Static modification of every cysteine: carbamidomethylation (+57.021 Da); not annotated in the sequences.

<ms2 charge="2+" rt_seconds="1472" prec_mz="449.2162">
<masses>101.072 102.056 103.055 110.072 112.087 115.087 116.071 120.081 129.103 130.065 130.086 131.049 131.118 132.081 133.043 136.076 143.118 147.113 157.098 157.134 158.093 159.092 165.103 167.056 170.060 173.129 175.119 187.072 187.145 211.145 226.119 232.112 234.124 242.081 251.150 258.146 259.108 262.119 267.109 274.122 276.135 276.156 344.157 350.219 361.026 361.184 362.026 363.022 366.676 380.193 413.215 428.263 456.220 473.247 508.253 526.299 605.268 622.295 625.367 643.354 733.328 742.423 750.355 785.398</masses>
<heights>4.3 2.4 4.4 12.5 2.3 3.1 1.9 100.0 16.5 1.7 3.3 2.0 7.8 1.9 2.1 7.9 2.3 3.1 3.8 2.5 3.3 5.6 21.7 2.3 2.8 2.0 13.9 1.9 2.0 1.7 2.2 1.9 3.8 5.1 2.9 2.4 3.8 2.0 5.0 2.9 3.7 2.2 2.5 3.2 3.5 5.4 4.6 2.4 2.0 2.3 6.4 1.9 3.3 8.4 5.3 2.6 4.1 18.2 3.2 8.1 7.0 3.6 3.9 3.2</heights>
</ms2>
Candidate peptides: {"FQNFGER": "99%"}
Formula: C40H56N12O12
Monoisotopic mass: 896.4141 Da
Error: +4.2 ppm
Bond coverage: 5 of 6
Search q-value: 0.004
Protein match: Albumin (ALB, P35747)
Position in protein: 226-232
Measured neutral mass: 896.418 Da
Cleavage: one end was not made by the enzyme
Peak identities: Imm-Q (101.072); Imm-E (102.056); Imm-R-17 (112.087); Imm-F (120.081); y1-17 (158.093); y1 (175.119); internal GE (187.072); internal NF-28 (234.124); b2-17 (259.108); internal NF (262.119); b2 (276.135); y3-17 (344.157); y3 (361.184); y6-18^2 (366.676); y4 (508.253); y5-17 (605.268); y5 (622.295); y6-17 (733.328); y6 (750.355)

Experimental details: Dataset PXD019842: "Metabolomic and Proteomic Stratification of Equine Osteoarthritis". The sample under study is from Equus caballus. Recorded for this sample: material: synovial fluid; extract: native (no depletion). The protein sample was treated with trypsin for digestion. The mass spectrometer used for acquisition was Q Exactive.